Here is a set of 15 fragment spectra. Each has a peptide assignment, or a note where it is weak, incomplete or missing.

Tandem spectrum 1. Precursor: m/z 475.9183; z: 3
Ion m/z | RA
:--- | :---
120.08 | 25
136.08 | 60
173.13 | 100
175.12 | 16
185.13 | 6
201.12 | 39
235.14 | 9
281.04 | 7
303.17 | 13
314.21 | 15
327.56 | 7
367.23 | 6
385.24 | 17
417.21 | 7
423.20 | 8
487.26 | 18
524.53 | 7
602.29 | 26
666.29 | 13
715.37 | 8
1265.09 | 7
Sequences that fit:
1. SILAYVLDQTM[+15.9949]R: almost certain, 99%
Species: Bacillus subtilis | Precursor neutral mass: 1424.733 Da
Ion assignments:
136.08	imm. Y
173.13	a2
175.12	y1
185.13	internal-LA
201.12	b2
314.21	b3
367.23	b4-H2O
385.24	b4
423.20	y3
487.26	y4-CH4SO
602.29	y5-CH4SO
666.29	y5
715.37	y6-CH4SO

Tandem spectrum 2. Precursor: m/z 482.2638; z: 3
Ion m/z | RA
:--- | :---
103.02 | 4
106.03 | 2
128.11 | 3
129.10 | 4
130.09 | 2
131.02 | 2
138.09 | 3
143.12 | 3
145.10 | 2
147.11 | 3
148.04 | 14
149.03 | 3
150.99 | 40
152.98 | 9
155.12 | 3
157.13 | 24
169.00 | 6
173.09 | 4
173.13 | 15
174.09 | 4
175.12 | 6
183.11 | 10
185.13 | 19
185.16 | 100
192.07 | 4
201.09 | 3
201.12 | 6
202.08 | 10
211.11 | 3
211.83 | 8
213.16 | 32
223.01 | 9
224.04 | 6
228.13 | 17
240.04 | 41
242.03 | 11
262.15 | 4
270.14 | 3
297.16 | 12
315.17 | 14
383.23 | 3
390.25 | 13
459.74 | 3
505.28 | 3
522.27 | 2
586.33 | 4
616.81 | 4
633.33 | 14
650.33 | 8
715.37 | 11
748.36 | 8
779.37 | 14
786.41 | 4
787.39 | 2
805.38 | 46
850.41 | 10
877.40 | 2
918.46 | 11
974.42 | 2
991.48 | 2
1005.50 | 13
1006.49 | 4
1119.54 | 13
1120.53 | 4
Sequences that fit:
1. LVINSLGDQDSRK: almost certain, 99%
Species: Bacillus subtilis | Precursor neutral mass: 1443.770 Da
Ion assignments:
129.10	y1-H2O
130.09	y1-NH3
147.11	y1
185.16	a2
213.16	b2
297.16	internal-INS-H2O
315.17	internal-INS
390.25	y3
459.74	y8 2+
505.28	y4
616.81	y11 2+
633.33	y5
748.36	y6
805.38	y7
918.46	y8
1005.50	y9
1119.54	y10

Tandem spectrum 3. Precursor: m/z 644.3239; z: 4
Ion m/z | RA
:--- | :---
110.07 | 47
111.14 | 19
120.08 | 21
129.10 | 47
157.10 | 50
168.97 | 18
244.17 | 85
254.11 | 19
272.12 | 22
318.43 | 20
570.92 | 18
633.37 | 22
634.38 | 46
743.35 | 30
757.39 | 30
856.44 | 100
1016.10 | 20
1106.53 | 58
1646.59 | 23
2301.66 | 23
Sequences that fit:
1. DKGDVDLLIPSSVEPHDWEPTPK: about even, 60%
Precursor neutral mass: 2573.266 Da
Ion assignments:
110.07	imm. H
129.10	y1-H2O
244.17	y2
272.12	internal-GDV
757.39	y6
856.44	b8
1106.53	y9

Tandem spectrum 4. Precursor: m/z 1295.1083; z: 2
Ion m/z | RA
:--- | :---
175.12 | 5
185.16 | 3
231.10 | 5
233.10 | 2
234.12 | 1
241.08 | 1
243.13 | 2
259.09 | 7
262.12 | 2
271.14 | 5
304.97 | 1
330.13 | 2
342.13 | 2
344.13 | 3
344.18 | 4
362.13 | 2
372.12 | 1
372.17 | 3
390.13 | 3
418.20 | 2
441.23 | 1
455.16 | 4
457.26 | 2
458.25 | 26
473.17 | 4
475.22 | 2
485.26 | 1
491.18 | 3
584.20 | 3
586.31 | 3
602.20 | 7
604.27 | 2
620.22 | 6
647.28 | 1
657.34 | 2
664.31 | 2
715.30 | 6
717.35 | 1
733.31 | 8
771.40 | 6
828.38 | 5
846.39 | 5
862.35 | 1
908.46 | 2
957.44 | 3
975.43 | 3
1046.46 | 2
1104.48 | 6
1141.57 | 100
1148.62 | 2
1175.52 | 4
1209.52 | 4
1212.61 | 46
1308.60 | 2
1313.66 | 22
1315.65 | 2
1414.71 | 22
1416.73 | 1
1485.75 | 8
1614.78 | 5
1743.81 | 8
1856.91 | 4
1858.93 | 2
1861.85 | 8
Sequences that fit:
1. EEMTEILEEATTAPSSVNAQPWR: almost certain, 99%
Species: Bacillus subtilis | Precursor neutral mass: 2588.202 Da
Ion assignments:
175.12	y1
231.10	a2
233.10	internal-MT
241.08	b2-H2O
243.13	internal-EI
259.09	b2
330.13	internal-EEA
344.18	internal-TEI
362.13	a3
372.12	b3-H2O
372.17	internal-LEE
390.13	b3
441.23	y3-NH3
457.26	internal-TEIL
458.25	y3
473.17	b4-H2O
475.22	internal-MTEI
485.26	internal-EILE
491.18	b4
586.31	y4
602.20	b5-H2O
620.22	b5
657.34	y5
715.30	b6-H2O
733.31	b6
771.40	y6
828.38	b7-H2O
846.39	b7
957.44	b8-H2O
975.43	b8
1104.48	b9
1141.57	y10
1175.52	b10
1212.61	y11
1313.66	y12
1414.71	y13
1485.75	y14
1614.78	y15
1743.81	y16
1856.91	y17

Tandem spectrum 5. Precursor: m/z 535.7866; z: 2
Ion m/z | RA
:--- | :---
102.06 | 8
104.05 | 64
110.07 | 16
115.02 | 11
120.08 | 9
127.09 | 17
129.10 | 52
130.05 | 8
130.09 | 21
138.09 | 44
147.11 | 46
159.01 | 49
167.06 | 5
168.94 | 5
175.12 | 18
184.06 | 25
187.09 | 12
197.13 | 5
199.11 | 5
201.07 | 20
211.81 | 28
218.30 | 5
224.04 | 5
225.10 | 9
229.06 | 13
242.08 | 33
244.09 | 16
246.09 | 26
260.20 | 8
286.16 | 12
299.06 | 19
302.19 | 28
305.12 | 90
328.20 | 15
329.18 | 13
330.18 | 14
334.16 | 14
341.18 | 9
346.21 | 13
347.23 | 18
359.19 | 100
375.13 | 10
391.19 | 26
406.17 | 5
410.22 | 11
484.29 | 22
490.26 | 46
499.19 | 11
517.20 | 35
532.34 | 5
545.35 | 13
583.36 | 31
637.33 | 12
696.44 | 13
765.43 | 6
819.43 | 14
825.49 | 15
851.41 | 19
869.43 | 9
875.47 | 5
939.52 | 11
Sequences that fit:
1. MNEIVHSLK: almost certain, 99%
Species: Bacillus subtilis | Precursor neutral mass: 1069.559 Da
Ion assignments:
102.06	imm. E
104.05	imm. M
110.07	imm. H
129.10	y1-H2O
130.09	y1-NH3
147.11	y1
229.06	b2-NH3
246.09	b2
260.20	y2
347.23	y3
375.13	b3
484.29	y4
583.36	y5
696.44	y6
825.49	y7
939.52	y8

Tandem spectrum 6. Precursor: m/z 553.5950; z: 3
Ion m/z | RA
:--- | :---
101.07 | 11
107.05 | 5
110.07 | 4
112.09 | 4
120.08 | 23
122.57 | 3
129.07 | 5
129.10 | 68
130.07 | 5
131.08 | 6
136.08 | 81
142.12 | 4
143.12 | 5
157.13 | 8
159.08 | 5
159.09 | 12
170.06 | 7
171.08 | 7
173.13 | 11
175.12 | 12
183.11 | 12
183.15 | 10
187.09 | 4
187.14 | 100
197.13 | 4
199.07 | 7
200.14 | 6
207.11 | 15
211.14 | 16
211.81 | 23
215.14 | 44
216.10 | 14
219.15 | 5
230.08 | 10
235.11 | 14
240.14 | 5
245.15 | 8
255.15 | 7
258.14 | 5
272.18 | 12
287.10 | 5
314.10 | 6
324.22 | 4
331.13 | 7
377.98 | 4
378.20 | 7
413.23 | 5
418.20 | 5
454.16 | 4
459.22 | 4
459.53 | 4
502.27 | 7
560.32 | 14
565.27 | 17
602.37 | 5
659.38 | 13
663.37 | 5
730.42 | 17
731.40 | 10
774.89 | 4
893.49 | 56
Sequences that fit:
1. ASGTSM[+15.9949]ITETVFENR: highly likely, 90%
Species: Bacillus subtilis | Precursor neutral mass: 1657.763 Da
Ion assignments:
112.09	imm. R-NH3
120.08	imm. F
131.08	a2
159.08	b2
175.12	y1
216.10	b3
418.20	y3
565.27	y4

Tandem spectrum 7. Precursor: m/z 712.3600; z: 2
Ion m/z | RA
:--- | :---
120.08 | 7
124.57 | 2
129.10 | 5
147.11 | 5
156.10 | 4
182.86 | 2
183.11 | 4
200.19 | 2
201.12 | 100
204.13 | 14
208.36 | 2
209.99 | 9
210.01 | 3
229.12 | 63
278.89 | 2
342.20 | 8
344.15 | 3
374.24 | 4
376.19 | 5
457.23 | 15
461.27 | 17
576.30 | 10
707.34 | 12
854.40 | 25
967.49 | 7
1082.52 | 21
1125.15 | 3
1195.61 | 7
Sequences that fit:
1. DIIDLFMDSGLGK: almost certain, 99%
Species: Bacillus subtilis | Precursor neutral mass: 1422.705 Da
Ion assignments:
120.08	imm. F
129.10	y1-H2O
147.11	y1
201.12	a2
204.13	y2
229.12	b2
342.20	b3
374.24	y4
376.19	internal-DLF
457.23	b4
461.27	y5
576.30	y6
707.34	y7
854.40	y8
967.49	y9
1082.52	y10
1195.61	y11

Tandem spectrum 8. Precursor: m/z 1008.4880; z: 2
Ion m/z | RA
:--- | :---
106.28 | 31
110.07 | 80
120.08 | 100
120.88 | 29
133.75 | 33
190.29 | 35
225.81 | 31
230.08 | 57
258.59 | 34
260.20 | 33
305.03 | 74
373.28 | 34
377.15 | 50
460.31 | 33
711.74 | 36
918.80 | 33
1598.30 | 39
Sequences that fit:
1. NDFLHNDNNEETISLIK: highly likely, 90%
Species: Bacillus subtilis | Precursor neutral mass: 2014.961 Da
Ion assignments:
110.07	imm. H
120.08	imm. F
230.08	b2
260.20	y2
373.28	y3
377.15	b3
460.31	y4

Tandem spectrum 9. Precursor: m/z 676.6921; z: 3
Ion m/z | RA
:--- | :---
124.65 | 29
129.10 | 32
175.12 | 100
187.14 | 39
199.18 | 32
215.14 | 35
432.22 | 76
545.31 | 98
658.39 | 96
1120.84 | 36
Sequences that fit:
1. LTEEEIREADAIIIAADR: highly likely, 90%
Species: Bacillus subtilis | Precursor neutral mass: 2027.054 Da
Ion assignments:
175.12	y1
187.14	a2
215.14	b2
432.22	y4
545.31	y5
658.39	y6

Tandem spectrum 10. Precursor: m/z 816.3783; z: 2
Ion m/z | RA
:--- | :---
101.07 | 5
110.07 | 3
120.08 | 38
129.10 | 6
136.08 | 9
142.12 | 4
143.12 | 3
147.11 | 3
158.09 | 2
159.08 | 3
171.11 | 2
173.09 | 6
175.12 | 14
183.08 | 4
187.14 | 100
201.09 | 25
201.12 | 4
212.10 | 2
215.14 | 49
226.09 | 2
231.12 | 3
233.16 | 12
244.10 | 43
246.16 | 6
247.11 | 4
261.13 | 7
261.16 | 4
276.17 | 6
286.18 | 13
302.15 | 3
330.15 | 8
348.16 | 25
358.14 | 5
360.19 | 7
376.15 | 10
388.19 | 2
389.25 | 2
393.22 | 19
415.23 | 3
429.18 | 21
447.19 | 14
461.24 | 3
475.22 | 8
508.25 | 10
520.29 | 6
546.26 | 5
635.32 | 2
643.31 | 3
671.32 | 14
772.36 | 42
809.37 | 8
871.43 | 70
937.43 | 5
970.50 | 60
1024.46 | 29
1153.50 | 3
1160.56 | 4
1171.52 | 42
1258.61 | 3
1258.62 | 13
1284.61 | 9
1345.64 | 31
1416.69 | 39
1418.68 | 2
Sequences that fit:
1. EAFIFSQC[+71.0371]DMITR: highly likely, 90%
Species: Bacillus subtilis | Precursor neutral mass: 1630.742 Da
Ion assignments:
101.07	imm. Q
120.08	imm. F
158.09	y1-NH3
173.09	a2
175.12	y1
183.08	b2-H2O
201.09	b2
276.17	y2
330.15	b3-H2O
348.16	b3
389.25	y3
461.24	b4
520.29	y4
635.32	y5
809.37	y6
937.43	y7
1024.46	y8
1153.50	y9-H2O
1171.52	y9
1284.61	y10

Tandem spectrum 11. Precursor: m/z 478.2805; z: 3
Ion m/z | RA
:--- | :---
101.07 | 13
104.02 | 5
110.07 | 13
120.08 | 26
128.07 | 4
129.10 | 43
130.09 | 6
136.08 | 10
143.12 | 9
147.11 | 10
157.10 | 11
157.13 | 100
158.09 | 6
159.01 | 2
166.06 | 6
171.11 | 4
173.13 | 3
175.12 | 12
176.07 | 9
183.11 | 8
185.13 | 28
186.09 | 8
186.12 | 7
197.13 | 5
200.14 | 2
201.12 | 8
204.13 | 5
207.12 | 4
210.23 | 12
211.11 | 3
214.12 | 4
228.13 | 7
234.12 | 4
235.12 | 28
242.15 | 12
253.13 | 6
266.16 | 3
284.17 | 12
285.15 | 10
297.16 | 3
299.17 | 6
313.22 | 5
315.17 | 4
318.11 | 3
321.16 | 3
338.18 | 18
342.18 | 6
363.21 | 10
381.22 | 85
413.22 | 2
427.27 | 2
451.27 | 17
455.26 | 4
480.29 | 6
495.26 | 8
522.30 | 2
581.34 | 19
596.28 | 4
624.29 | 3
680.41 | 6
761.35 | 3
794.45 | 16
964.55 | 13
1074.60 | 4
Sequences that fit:
1. ALGVQGINVTVPHK: almost certain, 99%
Species: Bacillus subtilis | Precursor neutral mass: 1431.820 Da
Ion assignments:
101.07	imm. Q
110.07	imm. H
129.10	y1-H2O
130.09	y1-NH3
143.12	internal-LG-CO
147.11	y1
157.10	internal-GV
157.13	a2
158.09	internal-QG-CO
171.11	internal-LG
173.13	internal-VT-CO
183.11	internal-VT-H2O
185.13	b2
186.09	internal-QG
186.12	internal-NV-CO
197.13	internal-VP
200.14	internal-VQ-CO
201.12	internal-VT
207.12	internal-PH-CO
214.12	internal-NV
228.13	internal-VQ
235.12	internal-PH
242.15	b3
266.16	y2-H2O
284.17	y2
285.15	internal-GVQ
297.16	internal-NVT-H2O
299.17	internal-QGI
315.17	internal-NVT
342.18	internal-GVQG
363.21	y3-H2O
381.22	y3
451.27	b5-H2O
480.29	y4
581.34	y5
680.41	y6
794.45	y7
964.55	y9
1074.60	y10-H2O

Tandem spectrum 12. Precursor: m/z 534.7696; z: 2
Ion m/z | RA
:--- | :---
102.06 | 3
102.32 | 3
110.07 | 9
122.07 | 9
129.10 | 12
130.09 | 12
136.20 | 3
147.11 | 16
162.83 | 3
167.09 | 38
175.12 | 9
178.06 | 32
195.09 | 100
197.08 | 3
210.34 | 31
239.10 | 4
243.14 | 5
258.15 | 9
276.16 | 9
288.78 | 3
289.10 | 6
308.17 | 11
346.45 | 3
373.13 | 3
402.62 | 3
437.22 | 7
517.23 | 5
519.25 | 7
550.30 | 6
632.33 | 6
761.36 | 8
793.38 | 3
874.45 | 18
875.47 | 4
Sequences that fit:
1. GHLEINEEK: almost certain, 99%
Species: Bacillus subtilis | Precursor neutral mass: 1067.525 Da
Ion assignments:
102.06	imm. E
110.07	imm. H
129.10	y1-H2O
130.09	y1-NH3
147.11	y1
167.09	a2
195.09	b2
243.14	internal-LE
258.15	y2-H2O
276.16	y2
308.17	b3
373.13	internal-NEE
437.22	b4
519.25	y4
550.30	b5
632.33	y5
761.36	y6
793.38	b7
874.45	y7

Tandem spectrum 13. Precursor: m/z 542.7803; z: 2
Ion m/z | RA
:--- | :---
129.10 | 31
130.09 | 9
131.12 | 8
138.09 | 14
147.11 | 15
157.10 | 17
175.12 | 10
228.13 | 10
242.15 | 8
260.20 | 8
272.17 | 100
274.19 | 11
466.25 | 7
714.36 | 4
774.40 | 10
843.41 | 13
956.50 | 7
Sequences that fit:
1. IQETFPGHR: highly likely, 90%
Species: Bacillus subtilis | Precursor neutral mass: 1083.546 Da
Ion assignments:
175.12	y1
242.15	b2
466.25	y4
714.36	y6
843.41	y7

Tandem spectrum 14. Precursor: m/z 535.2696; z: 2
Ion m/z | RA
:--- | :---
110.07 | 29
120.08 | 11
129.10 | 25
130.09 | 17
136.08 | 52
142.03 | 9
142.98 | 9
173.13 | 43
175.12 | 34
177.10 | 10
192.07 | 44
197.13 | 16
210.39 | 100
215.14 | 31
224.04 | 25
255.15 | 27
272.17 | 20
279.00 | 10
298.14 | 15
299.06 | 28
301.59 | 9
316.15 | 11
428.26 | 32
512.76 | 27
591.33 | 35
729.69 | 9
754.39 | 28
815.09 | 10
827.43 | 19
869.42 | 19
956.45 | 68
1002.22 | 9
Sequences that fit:
1. ISDYYGVPR: almost certain, 99%
Species: Bacillus subtilis | Precursor neutral mass: 1068.525 Da
Ion assignments:
136.08	imm. Y
173.13	a2
175.12	y1
197.13	internal-VP
255.15	y2-NH3
272.17	y2
298.14	b3-H2O
316.15	b3
428.26	y4
591.33	y5
754.39	y6
869.42	y7
956.45	y8

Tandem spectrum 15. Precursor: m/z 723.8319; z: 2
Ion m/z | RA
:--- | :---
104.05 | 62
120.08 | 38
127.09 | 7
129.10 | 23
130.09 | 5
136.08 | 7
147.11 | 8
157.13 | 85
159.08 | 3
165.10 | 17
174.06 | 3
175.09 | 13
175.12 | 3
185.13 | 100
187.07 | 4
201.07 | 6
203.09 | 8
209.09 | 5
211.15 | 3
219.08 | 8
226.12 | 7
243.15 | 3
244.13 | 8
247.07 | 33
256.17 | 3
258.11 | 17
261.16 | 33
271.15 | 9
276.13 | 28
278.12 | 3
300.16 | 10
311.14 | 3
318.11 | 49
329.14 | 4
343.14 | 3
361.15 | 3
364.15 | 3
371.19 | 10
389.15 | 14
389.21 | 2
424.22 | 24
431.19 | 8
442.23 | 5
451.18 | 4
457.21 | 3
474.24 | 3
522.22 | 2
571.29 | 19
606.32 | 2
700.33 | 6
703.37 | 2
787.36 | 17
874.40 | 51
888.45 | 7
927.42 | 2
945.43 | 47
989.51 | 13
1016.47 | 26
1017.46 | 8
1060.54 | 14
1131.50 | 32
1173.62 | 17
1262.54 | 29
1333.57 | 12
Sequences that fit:
1. LAMDAASSEFYNK: almost certain, 99%
Species: Bacillus subtilis | Precursor neutral mass: 1445.649 Da
Ion assignments:
104.05	imm. M
120.08	imm. F
129.10	y1-H2O
130.09	y1-NH3
136.08	imm. Y
147.11	y1
157.13	a2
159.08	internal-AS
175.09	internal-AM-CO
185.13	b2
187.07	internal-DA
203.09	internal-AM
219.08	internal-MD-CO
244.13	y2-NH3
247.07	internal-MD
258.11	internal-DAA
261.16	y2
278.12	internal-YN
311.14	internal-FY
318.11	internal-AMD
364.15	internal-SEF
389.15	internal-AMDA
424.22	y3
431.19	b4
451.18	internal-SSEF
571.29	y4
700.33	y5
787.36	y6
874.40	y7
927.42	y8-H2O
945.43	y8
1016.47	y9
1131.50	y10
1262.54	y11
1333.57	y12

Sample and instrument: The sample was obtained from Bacillus subtilis subsp. subtilis str. 168. enzyme=trypsin. Tandem mass spectra were obtained on Q Exactive.